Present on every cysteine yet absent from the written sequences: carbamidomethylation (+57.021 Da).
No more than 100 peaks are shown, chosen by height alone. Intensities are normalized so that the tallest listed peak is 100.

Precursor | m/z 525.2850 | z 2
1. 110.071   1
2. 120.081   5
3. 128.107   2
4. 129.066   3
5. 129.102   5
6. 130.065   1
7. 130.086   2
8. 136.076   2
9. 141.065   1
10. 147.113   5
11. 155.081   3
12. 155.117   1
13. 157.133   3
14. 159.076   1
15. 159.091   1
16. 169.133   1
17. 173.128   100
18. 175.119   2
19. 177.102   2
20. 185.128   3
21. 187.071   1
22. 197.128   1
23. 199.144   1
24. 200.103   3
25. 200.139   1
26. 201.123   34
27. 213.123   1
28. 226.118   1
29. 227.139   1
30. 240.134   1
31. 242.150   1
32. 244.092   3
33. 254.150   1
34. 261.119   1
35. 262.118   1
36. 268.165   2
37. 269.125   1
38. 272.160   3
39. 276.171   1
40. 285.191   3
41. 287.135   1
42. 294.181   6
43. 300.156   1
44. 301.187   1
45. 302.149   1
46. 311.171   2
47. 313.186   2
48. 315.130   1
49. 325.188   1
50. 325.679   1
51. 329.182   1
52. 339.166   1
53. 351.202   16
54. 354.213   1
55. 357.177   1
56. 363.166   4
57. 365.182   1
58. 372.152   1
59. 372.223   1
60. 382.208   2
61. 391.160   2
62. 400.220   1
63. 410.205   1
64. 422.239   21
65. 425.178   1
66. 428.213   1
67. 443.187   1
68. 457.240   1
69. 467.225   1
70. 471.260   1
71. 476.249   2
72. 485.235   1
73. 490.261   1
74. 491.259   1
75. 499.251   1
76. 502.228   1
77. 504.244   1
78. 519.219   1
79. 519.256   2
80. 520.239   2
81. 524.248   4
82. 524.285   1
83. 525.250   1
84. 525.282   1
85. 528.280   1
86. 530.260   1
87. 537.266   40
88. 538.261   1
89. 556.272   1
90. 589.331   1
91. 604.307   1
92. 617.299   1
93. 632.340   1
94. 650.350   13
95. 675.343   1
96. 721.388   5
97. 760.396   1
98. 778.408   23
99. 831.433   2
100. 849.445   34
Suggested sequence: SLAGALN(deam)AGFK [confident, 99%]
Mods: deamidation on N7 | Share of listed intensity explained: 83% | From protein: Glial fibrillary acidic protein (GFAP, P14136) | Location: 53-63 | Protein's organism: Homo sapiens | Order not shown by the fragments: S1-L2
Assigned peaks:
F immonium 120.081
int. AG 129.066
y1-H2O 129.102
y1-NH3 130.086
y1 147.113
int. LA-CO 157.133
int. N(deam)A-CO 159.076
a2 173.128
int. LA 185.128
int. N(deam)A 187.071
int. AGA 200.103
b2 201.123
int. LAG 242.150
int. N(deam)AG 244.092
b3-H2O 254.150
b3 272.160
y2-H2O 276.171
y2 294.181
int. ALN(deam) 300.156
a4 301.187
b4-H2O 311.171
int. LAGA 313.186
y6^2 325.679
b4 329.182
y3 351.202
int. GALN(deam) 357.177
a5 372.223
b5-H2O 382.208
int. N(deam)AGF 391.160
b5 400.220
y4 422.239
y5-NH3 520.239
prec^2 525.282
y5 537.266
y6 650.350
y7 721.388
y8 778.408
y9 849.445

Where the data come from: The sample was obtained from Homo sapiens. Acquired with HCD fragmentation.